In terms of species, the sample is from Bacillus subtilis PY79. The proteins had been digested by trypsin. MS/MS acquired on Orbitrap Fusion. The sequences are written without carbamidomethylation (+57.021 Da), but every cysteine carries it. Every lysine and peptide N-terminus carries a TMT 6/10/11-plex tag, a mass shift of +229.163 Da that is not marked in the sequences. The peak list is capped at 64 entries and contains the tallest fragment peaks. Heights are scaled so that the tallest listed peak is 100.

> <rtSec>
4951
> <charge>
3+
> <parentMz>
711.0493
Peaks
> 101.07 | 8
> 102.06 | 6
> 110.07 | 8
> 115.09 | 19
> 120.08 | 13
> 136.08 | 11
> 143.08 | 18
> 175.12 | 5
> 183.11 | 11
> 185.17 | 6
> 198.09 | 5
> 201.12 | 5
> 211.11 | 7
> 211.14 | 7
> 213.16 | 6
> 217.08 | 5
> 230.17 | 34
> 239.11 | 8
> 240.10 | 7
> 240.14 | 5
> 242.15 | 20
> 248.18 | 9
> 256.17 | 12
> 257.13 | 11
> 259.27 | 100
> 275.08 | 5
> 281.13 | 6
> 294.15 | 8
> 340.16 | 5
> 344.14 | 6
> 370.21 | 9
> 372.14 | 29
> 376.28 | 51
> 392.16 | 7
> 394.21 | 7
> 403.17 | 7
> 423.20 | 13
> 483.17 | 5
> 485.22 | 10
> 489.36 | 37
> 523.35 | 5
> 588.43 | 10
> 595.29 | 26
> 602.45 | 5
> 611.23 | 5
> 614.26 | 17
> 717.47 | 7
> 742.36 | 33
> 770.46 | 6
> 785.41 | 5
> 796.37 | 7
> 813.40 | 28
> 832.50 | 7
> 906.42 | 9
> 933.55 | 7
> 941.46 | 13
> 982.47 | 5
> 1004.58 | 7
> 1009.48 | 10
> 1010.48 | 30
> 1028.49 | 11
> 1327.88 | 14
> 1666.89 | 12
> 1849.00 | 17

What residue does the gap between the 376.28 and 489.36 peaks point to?
The residue matching the gap of 113.08 is leucine or isoleucine (L/I), residue mass 113.08.

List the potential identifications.
SYDFAQSVATDEVLK
Chance of being right: 99%

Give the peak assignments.
| m/z | ion |
|---|---|
| 101.07 | imm. Q |
| 102.06 | imm. E |
| 120.08 | imm. F |
| 136.08 | imm. Y |
| 230.17 | tag ion |
| 376.28 | y1 |
| 489.36 | y2 |
| 588.43 | y3 |
| 595.29 | b3 |
| 717.47 | y4 |
| 742.36 | b4 |
| 785.41 | a5 |
| 813.40 | b5 |
| 832.50 | y5 |
| 933.55 | y6 |
| 941.46 | b6 |
| 1004.58 | y7 |
| 1010.48 | b7-H2O |
| 1028.49 | b7 |

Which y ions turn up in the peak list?
y1, y2, y3, y4, y5, y6 and y7.

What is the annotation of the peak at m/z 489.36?
m/z 489.36 is due to y2, that is, the last 2 residues (LK), charge 1+.

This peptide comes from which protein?
Uncharacterized protein YjlC (yjlC, O34633), residues 52 to 66.

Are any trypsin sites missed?
It has none.